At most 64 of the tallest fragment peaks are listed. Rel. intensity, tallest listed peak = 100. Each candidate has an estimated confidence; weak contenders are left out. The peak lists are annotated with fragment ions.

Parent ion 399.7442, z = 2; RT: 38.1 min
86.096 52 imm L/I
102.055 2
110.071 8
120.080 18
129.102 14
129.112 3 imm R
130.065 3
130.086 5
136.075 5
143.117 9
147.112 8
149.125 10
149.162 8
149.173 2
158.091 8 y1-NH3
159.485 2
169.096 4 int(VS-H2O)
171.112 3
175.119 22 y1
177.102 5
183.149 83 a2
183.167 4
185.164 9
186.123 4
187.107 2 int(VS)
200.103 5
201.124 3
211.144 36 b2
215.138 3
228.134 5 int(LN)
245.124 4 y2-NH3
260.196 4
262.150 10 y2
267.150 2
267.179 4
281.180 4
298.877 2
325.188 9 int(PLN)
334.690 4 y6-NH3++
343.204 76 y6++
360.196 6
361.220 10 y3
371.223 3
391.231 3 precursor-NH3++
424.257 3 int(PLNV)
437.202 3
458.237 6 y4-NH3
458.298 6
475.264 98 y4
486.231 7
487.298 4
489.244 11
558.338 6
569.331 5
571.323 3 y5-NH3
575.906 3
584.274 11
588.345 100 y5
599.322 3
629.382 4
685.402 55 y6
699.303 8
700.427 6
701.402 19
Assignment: LPLNVSR
P(correct): 99%
Could also be: none found
Theoretical neutral mass: 797.4759 Da
Precursor error: -2.6 ppm
Share of listed intensity explained: 70%
Cleavages seen: 6 of 6
Protein: Endoplasmin (HSP90B1, P14625)
Protein positions: 442-448
Taxon: Homo sapiens
Peptide ends: one end was not made by the enzyme
Order not shown by the fragments: none

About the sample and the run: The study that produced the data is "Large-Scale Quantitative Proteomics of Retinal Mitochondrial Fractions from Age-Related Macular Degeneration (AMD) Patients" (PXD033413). The sample was taken from Homo sapiens. Recorded for this sample: material: retinal pigment epithelium, organelle-enriched fraction; clinical group: early AMD (Minnesota Grading System stage 2). Proteolysis was carried out with trypsin. For these measurements the instrument was Orbitrap Fusion Lumos.